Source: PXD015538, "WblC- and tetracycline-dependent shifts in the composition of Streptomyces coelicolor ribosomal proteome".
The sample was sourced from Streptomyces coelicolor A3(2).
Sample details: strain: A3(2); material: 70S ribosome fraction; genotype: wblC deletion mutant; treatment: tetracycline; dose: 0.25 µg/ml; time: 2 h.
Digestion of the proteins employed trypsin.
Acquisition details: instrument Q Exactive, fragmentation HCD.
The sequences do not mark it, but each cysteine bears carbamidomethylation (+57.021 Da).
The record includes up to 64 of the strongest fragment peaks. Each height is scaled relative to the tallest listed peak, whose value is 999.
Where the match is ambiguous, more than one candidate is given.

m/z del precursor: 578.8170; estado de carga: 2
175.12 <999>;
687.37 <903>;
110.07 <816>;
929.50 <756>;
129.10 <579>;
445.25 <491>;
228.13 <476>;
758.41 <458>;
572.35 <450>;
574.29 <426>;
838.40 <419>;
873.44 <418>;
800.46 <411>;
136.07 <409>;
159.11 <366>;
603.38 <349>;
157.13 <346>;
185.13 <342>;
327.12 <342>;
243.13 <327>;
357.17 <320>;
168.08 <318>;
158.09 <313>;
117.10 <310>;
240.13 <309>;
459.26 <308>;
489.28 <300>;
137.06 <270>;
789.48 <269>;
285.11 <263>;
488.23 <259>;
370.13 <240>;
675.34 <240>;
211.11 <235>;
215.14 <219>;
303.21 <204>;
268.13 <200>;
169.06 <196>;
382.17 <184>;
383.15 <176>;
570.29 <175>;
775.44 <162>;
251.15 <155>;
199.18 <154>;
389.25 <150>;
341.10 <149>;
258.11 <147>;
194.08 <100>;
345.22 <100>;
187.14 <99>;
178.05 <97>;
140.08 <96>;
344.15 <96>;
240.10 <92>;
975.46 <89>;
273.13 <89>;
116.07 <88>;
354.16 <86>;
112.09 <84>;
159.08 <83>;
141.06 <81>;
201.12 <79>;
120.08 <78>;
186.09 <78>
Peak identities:
175.12,y1
445.25,y4
574.29,y5
687.37,y6
800.46,y7
929.50,y8
228.13,b2
357.17,b3
158.09,y1-NH3
211.11,b2-NH3
112.09,Imm-R-NH3
Candidates, best first:
  VQELLEAAQR (almost certain, 99%)
Mods: none
Molecular formula: C49H85N15O17
Calculated mass: 1155.6248 Da
Precursor mass error: -4.6 ppm
Intensity explained: 30%
Bonds covered: 6 of 9
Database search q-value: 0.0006
Species: Streptomyces coelicolor
Observed mass: 1155.619 Da
Probable co-eluting peptide: QGVDADINGLR [z=2] - b2 186.09, y3 345.22, y4 459.26, y5 572.35, y7 758.41, y8 873.44